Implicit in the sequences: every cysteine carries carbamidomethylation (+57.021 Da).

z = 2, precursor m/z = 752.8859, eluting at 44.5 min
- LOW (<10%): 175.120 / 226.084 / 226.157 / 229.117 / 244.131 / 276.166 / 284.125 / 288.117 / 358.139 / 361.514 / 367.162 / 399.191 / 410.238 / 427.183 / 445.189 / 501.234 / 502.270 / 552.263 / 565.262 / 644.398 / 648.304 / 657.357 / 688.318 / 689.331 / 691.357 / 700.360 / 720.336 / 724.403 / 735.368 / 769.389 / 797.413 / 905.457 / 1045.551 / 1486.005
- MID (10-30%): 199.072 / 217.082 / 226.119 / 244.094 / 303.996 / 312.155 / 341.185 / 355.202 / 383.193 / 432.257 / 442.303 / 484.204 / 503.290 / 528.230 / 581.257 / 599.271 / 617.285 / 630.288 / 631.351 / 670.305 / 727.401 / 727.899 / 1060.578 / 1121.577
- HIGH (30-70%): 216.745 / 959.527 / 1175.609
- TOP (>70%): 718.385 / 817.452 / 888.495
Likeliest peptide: ESLDTAAVSQAGVTR
Est. probability: 0.99
Theoretical neutral mass: 1503.7529 Da; Error: +2.9 ppm; Bond coverage: 12 of 14; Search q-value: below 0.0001; Measured neutral mass: 1503.757 Da; Residues whose order the peaks leave open: E1-S2, G12-V13
Peak annotations: 175.12 = y1, 276.17 = y2, 432.26 = y4, 503.29 = y5, 631.35 = y6, 718.39 = y7, 817.45 = y8, 888.50 = y9, 959.53 = y10, 1060.58 = y11, 1175.61 = y12, 217.08 = b2, 445.19 = b4, 617.29 = b6, 688.32 = b7, 199.07 = b2-H2O, 312.16 = b3-H2O, 427.18 = b4-H2O, 528.23 = b5-H2O, 599.27 = b6-H2O, 670.31 = b7-H2O, 226.12 = internal TAA-H2O, 229.12 = internal LD, 244.13 = internal TAA, 288.12 = internal DTA

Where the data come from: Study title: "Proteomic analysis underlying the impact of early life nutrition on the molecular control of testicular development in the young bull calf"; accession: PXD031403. The sample was prepared from Bos taurus. Experimental condition: material: testes parenchyma. The digesting enzyme was trypsin. Instrument: Q Exactive (fragmentation by HCD).